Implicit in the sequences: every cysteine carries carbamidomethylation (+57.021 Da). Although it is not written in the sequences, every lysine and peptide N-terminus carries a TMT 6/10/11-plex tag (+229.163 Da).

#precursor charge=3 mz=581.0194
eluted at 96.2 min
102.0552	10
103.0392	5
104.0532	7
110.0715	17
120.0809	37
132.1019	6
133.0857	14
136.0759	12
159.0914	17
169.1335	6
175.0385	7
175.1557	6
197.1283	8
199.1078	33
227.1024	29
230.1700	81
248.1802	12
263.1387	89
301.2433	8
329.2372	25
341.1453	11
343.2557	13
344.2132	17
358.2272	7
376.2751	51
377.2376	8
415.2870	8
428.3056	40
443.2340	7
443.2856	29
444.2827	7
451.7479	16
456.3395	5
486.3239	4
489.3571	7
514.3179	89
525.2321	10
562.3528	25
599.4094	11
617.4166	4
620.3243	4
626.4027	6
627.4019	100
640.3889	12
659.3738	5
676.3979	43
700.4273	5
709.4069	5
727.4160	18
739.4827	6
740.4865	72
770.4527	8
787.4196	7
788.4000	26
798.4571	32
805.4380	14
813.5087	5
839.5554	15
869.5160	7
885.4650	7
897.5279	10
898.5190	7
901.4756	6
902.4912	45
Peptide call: NVAILVPENWK, near certain
Molecular formula: C76[13C]8H135N17[15N]2O20
Share of listed intensity explained: 60%
Cleavages seen: 10 of 10
Identified fragments: 376.28 [y1], 562.35 [y2], 676.40 [y3], 805.44 [y4], 902.49 [y5], 451.75 [y5²⁺], 344.21 [b1], 443.29 [b2], 514.32 [b3], 627.40 [b4], 740.49 [b5], 839.56 [b6], 659.37 [y3-NH3], 885.47 [y5-NH3], 443.23 [y5-NH3²⁺], 415.29 [a2], 486.32 [a3], 599.41 [a4], 169.13 [int. VP-CO], 197.13 [int. VP], 199.11 [int. PE-CO], 227.10 [int. PE], 341.15 [int. PEN], 102.06 [imm E], 159.09 [imm W], 230.17 [intact tag]

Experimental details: Material from Equus caballus was analysed. Sample conditions: material: saliva; mixed conditions: acute abdominal disease and healthy horses with pooled internal standard. Protease: trypsin. Instrument used: Q Exactive Plus.